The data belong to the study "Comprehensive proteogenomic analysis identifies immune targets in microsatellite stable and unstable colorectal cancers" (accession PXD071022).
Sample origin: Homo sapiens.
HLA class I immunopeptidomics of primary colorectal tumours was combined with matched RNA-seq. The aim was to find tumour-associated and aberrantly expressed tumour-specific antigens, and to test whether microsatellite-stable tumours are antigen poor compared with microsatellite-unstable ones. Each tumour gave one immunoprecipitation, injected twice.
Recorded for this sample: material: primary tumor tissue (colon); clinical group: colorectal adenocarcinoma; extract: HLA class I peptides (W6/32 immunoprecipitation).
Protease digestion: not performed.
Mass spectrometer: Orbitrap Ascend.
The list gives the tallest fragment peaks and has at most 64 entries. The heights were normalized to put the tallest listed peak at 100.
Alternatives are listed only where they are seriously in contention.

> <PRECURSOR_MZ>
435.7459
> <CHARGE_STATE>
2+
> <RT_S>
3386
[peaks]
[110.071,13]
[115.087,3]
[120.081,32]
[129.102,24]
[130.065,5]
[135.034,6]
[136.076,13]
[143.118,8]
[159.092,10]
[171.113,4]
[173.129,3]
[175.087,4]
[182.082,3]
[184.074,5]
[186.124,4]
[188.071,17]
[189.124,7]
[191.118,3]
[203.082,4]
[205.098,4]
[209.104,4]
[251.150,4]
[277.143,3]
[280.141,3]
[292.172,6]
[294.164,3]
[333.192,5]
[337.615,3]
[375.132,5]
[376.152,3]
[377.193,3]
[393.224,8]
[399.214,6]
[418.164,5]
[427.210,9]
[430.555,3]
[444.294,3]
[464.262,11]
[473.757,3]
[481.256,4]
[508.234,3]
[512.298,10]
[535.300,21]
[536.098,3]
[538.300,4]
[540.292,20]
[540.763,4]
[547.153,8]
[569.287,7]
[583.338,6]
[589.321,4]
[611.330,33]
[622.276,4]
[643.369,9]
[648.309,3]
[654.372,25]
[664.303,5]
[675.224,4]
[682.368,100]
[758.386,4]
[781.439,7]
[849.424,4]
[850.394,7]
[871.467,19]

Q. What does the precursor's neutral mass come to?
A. Applying (m/z − 1.00728) × 2 yields 869.477 Da.

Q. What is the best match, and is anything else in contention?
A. {"FAAHLAAVA": 0.99}

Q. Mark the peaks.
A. y2 +VA = 189.12, b4 = 427.21, b5 +L = 540.29, b6 +A = 611.33, b7 +A = 682.37, b8 +V = 781.44, y2-H2O = 171.11, a2 = 191.12, a4 = 399.21, a5 = 512.30, a6 = 583.34, a7 = 654.37, int(AAH) = 280.14, int(AAHL) = 393.22, immonium H = 110.07, immonium F = 120.08

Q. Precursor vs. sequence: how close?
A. Calculated m/z: 435.7452; error: +1.5 ppm.

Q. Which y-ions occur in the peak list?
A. y2.

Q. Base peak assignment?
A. At m/z 682.368 the ion is b7, which denotes the first 7 residues (FAAHLAA), charge 1+.

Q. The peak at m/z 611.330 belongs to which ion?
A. Peak m/z 611.330 -> b6: the first 6 residues (FAAHLA), charge 1+.